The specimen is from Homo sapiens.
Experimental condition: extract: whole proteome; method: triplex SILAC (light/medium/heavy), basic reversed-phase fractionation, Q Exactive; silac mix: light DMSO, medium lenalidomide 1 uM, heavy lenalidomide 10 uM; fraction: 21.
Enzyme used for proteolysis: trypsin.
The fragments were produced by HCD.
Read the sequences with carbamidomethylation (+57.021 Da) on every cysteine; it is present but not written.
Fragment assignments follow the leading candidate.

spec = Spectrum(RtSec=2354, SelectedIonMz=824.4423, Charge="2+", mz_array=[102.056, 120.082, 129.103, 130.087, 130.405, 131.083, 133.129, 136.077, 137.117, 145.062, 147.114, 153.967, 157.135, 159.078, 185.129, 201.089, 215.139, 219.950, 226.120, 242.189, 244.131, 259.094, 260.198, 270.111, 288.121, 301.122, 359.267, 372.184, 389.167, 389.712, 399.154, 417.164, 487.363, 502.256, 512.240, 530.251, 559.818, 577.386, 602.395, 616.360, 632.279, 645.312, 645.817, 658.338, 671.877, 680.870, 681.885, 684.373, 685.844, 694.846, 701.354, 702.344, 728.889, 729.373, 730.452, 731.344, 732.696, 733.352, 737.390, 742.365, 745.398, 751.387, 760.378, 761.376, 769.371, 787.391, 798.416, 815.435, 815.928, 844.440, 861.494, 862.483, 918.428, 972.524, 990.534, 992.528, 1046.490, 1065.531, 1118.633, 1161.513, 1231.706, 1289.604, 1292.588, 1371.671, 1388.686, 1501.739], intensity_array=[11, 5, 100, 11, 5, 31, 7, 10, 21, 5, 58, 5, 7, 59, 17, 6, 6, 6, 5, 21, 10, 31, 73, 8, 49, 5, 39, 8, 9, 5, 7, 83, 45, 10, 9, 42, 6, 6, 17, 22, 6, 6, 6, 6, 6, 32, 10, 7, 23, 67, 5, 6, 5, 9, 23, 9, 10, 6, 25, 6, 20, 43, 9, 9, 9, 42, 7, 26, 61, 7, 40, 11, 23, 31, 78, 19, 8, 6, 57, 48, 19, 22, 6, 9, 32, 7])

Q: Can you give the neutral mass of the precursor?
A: That works out to 1646.870 Da: (m/z − 1.00728) × 2.

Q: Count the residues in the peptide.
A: Peptide length = 14 residues.

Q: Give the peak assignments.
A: 129.103 -> y1-H2O; 417.164 -> b4; 990.534 -> y8; 260.198 -> y2; 694.846 -> b12++; 815.928 -> precursor-NH3++; 159.078 -> b2; 147.114 -> y1; 1118.633 -> y9; 288.121 -> b3; 1161.513 -> b10; 487.363 -> y4; 751.387 -> b13++; 787.391 -> b7; 530.251 -> b5; 861.494 -> y7; 359.267 -> y3; 1388.686 -> b12; 972.524 -> y8-H2O; 131.083 -> a2; 259.094 -> int(EE); 815.435 -> precursor-H2O++; 730.452 -> y6; 685.844 -> b12-H2O++; 918.428 -> b8; 1289.604 -> b11; 616.360 -> y10++; 242.189 -> y2-H2O; 745.398 -> y12++; 1231.706 -> y10; 602.395 -> y5; 102.056 -> immonium E; 130.087 -> y1-NH3; 502.256 -> a5; 244.131 -> int(DK); 512.240 -> b5-H2O; 1371.671 -> b12-NH3; 389.167 -> a4; 769.371 -> b7-H2O; 270.111 -> b3-H2O; 1046.490 -> b9; 399.154 -> b4-H2O; 559.818 -> y9++; 645.817 -> b11++ isotope; 201.089 -> int(AE); 658.338 -> b6; 645.312 -> b11++; 671.877 -> y11-H2O++

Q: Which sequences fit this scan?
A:
  SAEELKEMQDKVIK: near certain, 99%

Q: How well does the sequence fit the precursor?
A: We calculate m/z 824.4347, so the error is +9.2 ppm.

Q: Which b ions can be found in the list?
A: b2, b3, b4, b5, b6, b7, b8, b9, b10, b11, b12 and b13.